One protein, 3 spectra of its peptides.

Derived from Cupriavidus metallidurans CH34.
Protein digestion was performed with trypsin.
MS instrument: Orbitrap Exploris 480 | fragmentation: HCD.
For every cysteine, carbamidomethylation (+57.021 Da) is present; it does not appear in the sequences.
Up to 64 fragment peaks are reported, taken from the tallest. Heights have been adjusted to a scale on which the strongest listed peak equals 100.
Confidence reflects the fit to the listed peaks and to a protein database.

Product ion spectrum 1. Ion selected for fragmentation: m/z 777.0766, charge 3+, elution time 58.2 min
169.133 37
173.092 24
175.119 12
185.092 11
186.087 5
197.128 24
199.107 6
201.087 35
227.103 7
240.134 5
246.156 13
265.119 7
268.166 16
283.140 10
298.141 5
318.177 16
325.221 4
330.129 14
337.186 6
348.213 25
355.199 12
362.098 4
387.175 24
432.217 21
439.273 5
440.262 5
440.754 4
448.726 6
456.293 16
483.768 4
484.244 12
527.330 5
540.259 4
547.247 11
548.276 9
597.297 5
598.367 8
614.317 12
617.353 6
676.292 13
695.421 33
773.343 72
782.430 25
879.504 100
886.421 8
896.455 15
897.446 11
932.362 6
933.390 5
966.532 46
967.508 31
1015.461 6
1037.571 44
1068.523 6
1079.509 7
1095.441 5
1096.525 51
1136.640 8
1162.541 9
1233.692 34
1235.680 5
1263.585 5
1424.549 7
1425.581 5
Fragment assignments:
169.133  internal PV-28
173.092  internal AE-28
175.119  y1
185.092  internal SP
186.087  internal AN
197.128  internal PV
199.107  internal EP-28
201.087  internal AE
227.103  internal EP
240.134  internal PAA
246.156  y2
268.166  internal PVA
283.140  internal PAN
298.141  internal AEP
325.221  b3
337.186  internal PAAP
348.213  y7(2+)
355.199  internal PVAS
448.726  b9(2+)
456.293  y4
483.768  y10(2+)
484.244  b10(2+)
527.330  y5
540.259  b11-17(2+)
597.297  b12(2+)
598.367  y6
614.317  b6
617.353  y13(2+)
695.421  y7
879.504  y9
896.455  b9
966.532  y10
1037.571  y11
1079.509  b11-17
1096.525  b11
1136.640  y12
1233.692  y13
Peptide: KPVSDSPANAEPVASPSPAAPLAR - confident

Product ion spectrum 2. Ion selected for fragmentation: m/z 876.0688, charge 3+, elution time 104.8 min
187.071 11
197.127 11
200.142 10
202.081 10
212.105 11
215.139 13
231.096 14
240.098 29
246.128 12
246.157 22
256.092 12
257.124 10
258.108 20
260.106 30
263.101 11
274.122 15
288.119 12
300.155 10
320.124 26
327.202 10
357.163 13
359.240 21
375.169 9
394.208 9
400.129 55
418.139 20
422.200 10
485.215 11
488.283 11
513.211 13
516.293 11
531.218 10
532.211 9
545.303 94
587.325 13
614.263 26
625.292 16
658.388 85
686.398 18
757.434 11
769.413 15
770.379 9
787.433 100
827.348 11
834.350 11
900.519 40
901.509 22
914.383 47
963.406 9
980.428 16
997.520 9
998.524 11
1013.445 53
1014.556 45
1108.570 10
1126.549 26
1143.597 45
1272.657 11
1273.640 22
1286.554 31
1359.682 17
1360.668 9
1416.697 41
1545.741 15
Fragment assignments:
187.071  internal EG
197.127  internal LT-18
202.081  internal SN
215.139  internal LT
231.096  internal TE
240.098  b2-18
246.128  internal CL-28
246.157  y2
258.108  b2
274.122  internal CL
288.119  internal TEG
300.155  internal EIG
359.240  y3
375.169  internal CLT
400.129  b3-18
418.139  b3
488.283  y4
513.211  b4-18
531.218  b4
545.303  y5
614.263  b5-18
658.388  y6
769.413  y7-18
787.433  y7
900.519  y8
997.520  y9-17
998.524  y9-17 iso1
1014.556  y9
1143.597  y10
1272.657  y11
1359.682  y12
1416.697  y13
1545.741  y14
Peptide: EQCLTSNFTEGSEENLEIGELAR - confident
Apparently also in the isolation window: FDGFCIVSSDSDFTR (2+), giving b2 263.101, b3 320.124, y5 625.292, y7 827.348, y8 914.383, b9 1013.445

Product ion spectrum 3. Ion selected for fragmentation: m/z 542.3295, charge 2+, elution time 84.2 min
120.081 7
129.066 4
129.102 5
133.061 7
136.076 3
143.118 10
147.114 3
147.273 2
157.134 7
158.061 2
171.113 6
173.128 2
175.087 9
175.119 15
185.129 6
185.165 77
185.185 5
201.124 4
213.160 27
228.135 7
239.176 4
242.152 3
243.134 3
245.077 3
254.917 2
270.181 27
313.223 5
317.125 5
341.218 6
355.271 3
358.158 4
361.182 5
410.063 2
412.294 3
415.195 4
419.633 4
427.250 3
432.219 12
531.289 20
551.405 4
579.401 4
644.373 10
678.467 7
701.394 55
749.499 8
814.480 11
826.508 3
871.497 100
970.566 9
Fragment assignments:
129.066  internal AG
143.118  internal GL-28
171.113  internal GL
175.119  y1
185.165  a2
213.160  b2
228.135  internal GLG
270.181  b3
341.218  internal GLGL
361.182  y3
415.195  y4-17
427.250  y9-18(2+)
432.219  y4
531.289  y5
644.373  y6
701.394  y7
814.480  y8
871.497  y9
970.566  y10
Peptide: LVGLGLVAGER - confident

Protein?
Transcription regulator (MarR family) (Rmet_1871, Q1LM76).

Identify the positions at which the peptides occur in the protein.
KPVSDSPANAEPVASPSPAAPLAR (4-27), LVGLGLVAGER (119-129), EQCLTSNFTEGSEENLEIGELAR (154-176).

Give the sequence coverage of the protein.
The covered part amounts to 58 of 195 residues (30%).